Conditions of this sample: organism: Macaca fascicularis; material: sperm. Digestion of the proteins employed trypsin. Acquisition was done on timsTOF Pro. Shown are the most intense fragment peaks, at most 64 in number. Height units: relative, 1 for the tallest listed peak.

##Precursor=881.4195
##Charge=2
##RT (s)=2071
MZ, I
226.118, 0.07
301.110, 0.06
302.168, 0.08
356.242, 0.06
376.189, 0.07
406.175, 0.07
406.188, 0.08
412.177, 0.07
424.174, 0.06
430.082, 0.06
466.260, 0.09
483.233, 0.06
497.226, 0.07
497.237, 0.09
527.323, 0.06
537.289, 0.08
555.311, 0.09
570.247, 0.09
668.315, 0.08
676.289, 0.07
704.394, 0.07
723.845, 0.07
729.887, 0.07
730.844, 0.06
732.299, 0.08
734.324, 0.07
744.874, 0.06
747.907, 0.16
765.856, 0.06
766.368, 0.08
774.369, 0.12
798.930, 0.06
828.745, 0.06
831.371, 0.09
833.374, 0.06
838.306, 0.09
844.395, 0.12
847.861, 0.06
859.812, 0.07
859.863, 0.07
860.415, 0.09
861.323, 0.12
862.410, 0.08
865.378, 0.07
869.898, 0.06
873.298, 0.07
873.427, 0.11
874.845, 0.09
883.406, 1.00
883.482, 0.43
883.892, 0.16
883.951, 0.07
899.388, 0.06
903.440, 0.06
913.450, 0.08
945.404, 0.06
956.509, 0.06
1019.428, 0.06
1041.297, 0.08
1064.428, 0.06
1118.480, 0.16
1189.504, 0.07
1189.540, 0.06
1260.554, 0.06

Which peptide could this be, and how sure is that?
LTSVTAADTAVYYC[Carbamidomethyl]AR
Posterior probability: 0.99
Other candidates: -

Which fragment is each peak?
y3 (406.188) | y5 (732.299) | y6 (831.371) | y9 (1118.480) | y10 (1189.540) | y11 (1260.554) | y13 2+ (730.844) | y14 2+ (774.369) | b3 (302.168) | b9 (860.415) | y14-NH3 2+ (765.856) | b6-H2O (555.311) | b10-H2O (913.450)

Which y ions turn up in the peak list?
y3, y5, y6, y9, y10, y11, y13 and y14.

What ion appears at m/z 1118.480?
At m/z 1118.480: y9, corresponding to the last 9 residues (DTAVYYCAR), charge 1+.

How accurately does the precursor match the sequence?
m/z (calc) = 881.4274; error = -9.0 ppm.